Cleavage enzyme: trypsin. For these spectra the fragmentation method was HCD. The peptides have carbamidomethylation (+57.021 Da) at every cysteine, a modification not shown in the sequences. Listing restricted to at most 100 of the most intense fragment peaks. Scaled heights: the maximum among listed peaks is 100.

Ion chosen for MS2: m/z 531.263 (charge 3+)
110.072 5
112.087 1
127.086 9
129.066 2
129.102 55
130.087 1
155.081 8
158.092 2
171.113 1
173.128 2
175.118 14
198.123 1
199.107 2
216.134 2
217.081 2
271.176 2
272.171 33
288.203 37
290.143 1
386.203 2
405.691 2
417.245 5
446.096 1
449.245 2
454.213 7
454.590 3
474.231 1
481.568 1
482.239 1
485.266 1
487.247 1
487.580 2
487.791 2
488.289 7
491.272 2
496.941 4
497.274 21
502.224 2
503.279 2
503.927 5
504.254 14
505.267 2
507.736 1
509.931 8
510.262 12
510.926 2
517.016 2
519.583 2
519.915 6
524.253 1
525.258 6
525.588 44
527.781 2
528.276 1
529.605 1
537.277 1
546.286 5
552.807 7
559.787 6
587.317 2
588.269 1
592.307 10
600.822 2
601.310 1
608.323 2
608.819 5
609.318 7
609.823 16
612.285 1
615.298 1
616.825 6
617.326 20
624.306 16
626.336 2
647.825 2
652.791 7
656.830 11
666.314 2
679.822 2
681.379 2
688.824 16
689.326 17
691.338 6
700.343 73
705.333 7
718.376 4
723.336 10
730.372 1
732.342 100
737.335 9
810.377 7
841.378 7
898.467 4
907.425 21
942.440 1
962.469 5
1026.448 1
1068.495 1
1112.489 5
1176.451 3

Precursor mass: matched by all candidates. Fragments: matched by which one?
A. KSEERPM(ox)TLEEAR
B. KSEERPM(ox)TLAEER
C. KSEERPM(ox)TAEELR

C, i.e. KSEERPM(ox)TAEELR.

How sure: very high, 99%
Ions assigned: [(112.087, "imm R-NH3"), (158.092, "y1-NH3"), (175.118, "y1"), (198.123, "b2-H2O"), (199.107, "b2-NH3"), (216.134, "b2"), (217.081, "SE internal"), (271.176, "y2-NH3"), (288.203, "y2"), (417.245, "y3"), (502.224, "SEER internal"), (509.931, "prec-CH4SO+++"), (510.262, "prec-CH4SO+++ M+1"), (525.258, "prec-H2O+++"), (525.588, "prec-NH3+++"), (528.276, "y4-H2O"), (546.286, "y4"), (559.787, "y9++"), (588.269, "b10++"), (592.307, "y10-CH4SO++"), (615.298, "y10-H2O++"), (617.326, "y5"), (624.306, "y10++"), (652.791, "b11++"), (656.830, "y11-CH4SO++"), (679.822, "y11-H2O++"), (688.824, "y11++"), (689.326, "y11++ M+1"), (700.343, "y12-CH4SO++"), (718.376, "y6"), (723.336, "y12-H2O++"), (732.342, "y12++"), (898.467, "y8-CH4SO"), (962.469, "y8")]